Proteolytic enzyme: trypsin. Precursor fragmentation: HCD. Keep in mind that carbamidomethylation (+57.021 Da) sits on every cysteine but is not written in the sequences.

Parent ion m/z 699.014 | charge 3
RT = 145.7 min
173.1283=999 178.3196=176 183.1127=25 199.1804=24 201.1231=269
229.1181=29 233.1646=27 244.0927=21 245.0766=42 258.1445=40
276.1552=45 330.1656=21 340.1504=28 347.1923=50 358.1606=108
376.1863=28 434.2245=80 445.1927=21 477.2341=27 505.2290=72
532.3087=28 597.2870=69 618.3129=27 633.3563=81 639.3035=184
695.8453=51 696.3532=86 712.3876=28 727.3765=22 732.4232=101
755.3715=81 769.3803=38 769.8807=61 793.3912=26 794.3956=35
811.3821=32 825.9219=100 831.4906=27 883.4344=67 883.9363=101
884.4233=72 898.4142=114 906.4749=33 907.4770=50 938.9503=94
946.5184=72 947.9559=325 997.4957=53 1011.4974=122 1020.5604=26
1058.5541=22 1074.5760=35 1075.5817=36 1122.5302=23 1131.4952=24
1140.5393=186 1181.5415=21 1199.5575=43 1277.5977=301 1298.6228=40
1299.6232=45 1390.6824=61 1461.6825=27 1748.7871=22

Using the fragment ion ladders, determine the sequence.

A precursor at m/z 699.014 with charge 3+ means a neutral mass of 2094.020 Da.

y series, read from the C-terminus, starting from water plus a proton (19.018):
y2 276.1552: +257.1374 = a gap (could be E + K, or R + T, in either order)
y3 347.1923: +71.0371 = A
y4 434.2245: +87.0322 = S
y5 597.2870: +163.0625 = Y
y6 696.3532: +99.0662 = V
y7 811.3821: +115.0289 = D
y8 898.4142: +87.0321 = S
y9 1011.4974: +113.0832 = L/I
y10 1140.5393: +129.0419 = E
y11 1277.5977: +137.0584 = H
y12 1390.6824: +113.0847 = L/I
Whole peptide (MH+) minus the last y ion: 704.35 = an open gap

Take a proton (1.007) as the start and read the b series from the N-terminus:
b2 201.1231: +200.1158 = a gap (could be L/I + S, or T + V, in either order)
b3 330.1656: +129.0425 = E
b4 445.1927: +115.0271 = D

The complement of y 1390.6824 lies 260.16 from b 445.1927: a gap (could be F + L/I, in either order)

These steps get as far as <200.1158>ED<260.16>LHELSDVYSA<257.1374>, leaving the gaps open. Mass does not tell L from I, so L stands for either.

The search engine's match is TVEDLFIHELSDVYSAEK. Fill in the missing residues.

200.1158 Da is TV, whose residues add up to 200.116.
260.16 Da is LF, whose residues add up to 260.152.
257.1374 Da is EK, whose residues add up to 257.138.
Calculated mass 2094.016 Da; observed 2094.020 Da.

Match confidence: confident, 99%
Identified fragments: a2 = 173.1283 | b2-H2O = 183.1127 | b2 = 201.1231 | internal-VE = 229.1181 | internal-ED = 245.0766 | y2-H2O = 258.1445 | y2 = 276.1552 | b3 = 330.1656 | internal-EDL-H2O = 340.1504 | y3 = 347.1923 | internal-EDL = 358.1606 | internal-DLF = 376.1863 | y4 = 434.2245 | b4 = 445.1927 | internal-EDLF = 505.2290 | y5 = 597.2870 | y11++ = 639.3035 | y12++ = 695.8453 | y6 = 696.3532 | y13++ = 769.3803 | y13++ iso1 = 769.8807 | y7 = 811.3821 | y14++ = 825.9219 | y15++ = 883.4344 | y15++ iso1 = 883.9363 | y8 = 898.4142 | y16-H2O++ = 938.9503 | y16++ = 947.9559 | y17++ = 997.4957 | y9 = 1011.4974 | y10-H2O = 1122.5302 | y10 = 1140.5393 | y11 = 1277.5977 | y12 = 1390.6824